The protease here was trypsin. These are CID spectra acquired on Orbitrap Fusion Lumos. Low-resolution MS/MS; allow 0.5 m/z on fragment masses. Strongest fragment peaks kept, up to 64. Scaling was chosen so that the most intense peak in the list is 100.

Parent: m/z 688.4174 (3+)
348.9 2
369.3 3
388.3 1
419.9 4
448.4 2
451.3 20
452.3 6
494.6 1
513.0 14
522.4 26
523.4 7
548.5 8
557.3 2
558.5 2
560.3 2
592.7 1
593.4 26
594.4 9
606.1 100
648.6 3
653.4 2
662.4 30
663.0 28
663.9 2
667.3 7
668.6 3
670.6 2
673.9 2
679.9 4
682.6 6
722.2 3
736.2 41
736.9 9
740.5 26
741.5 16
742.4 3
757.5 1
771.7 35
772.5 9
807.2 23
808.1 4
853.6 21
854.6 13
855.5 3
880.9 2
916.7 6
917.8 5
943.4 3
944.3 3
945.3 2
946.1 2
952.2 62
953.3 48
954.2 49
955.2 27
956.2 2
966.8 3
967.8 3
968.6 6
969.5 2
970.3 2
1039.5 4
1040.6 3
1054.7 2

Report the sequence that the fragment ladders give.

Precursor m/z 688.4174 at 3+ works out to 2062.230 Da neutral mass.

y series, C-terminal residue first, counted from water plus a proton (19.018):
y1 451.3: +432.3 = K(+304.21)
y2 522.4: +71.1 = A
y3 593.4: +71.0 = A
y4 740.5: +147.1 = F
y5 853.6: +113.1 = L/I
y6 968.6: +115.0 = D
y7 1039.5: +70.9 = A
Intact peptide (MH+) less the final y ion: 1023.7 = an open gap

These singly charged ions give only part of the sequence: [1023.7]ADLFAAK(tmtpro). I and L are not distinguished.

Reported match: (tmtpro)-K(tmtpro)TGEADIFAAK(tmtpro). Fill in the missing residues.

1023.7: (tmtpro)-K(tmtpro)TGE, 1023.621 by calculation
Calculated mass 2062.224 Da; observed 2062.230 Da.

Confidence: 99%
Peak identities: y1+ at 451.3 | y2+ at 522.4 | y3+ at 593.4 | y4+ at 740.5 | y5+ at 853.6 | y6+ at 968.6 | y7+ at 1039.5 | b1++ at 369.3 | b2++ at 419.9 | b4++ at 513.0 | b5++ at 548.5 | b6++ at 606.1 | b7++ at 662.4 | b8++ at 736.2 | b9++ at 771.7 | b10++ at 807.2 | y1+ 13C at 452.3 | y2+ 13C at 523.4 | y3+ 13C at 594.4 | y4+ 13C at 741.5 | y5+ 13C at 854.6 | y6+ 13C at 969.5 | y7+ 13C at 1040.6